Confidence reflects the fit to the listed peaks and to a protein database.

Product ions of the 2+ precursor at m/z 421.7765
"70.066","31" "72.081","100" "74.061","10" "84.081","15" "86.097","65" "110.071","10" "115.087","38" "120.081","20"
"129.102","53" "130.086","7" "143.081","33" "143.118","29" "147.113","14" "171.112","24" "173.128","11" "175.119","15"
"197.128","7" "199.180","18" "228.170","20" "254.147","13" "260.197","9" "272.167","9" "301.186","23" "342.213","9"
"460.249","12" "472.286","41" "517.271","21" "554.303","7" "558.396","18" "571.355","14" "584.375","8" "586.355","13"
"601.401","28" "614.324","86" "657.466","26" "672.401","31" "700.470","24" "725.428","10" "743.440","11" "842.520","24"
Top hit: AAVAK[Carbamyl]VLK, very likely, 90%
Calculated monoisotopic mass: 841.5385 Da
Source protein: Small ribosomal subunit protein uS8 (rpsH, Q9HWE9)
Protein's organism: Pseudomonas aeruginosa
Precursor neutral mass: 841.538 Da
Residues the ladder does not order: A4-V6
Fragment annotation: {"72.081": "imm V", "86.097": "imm L/I", "129.102": "y1-H2O", "115.087": "a2", "143.081": "b2", "601.401": "y5", "700.470": "y6", "84.081": "imm K-NH3", "147.113": "y1", "342.213": "int VAK[Carbamyl]", "260.197": "y2", "584.375": "y5-NH3", "130.086": "y1-NH3"}

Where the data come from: The sample was prepared from Pseudomonas aeruginosa BWHPSA046. Lysate (1 mg/mL) incubated with CyC32yne 200 µM or DMSO overnight; click reaction with desthiobiotin-PEG3-azide; acetone precipitation; streptavidin enrichment; in-gel trypsin digestion; nanoLC-MS/MS on Q Exactive Plus (HCD). Experimental condition: strain: PAO1; material: total cell lysate; extract: streptavidin enrichment of desthiobiotin-clicked proteins. Digestion was done with trypsin. Recorded on Q Exactive Plus. Charge deconvolution was applied to those fragments whose charge was readable.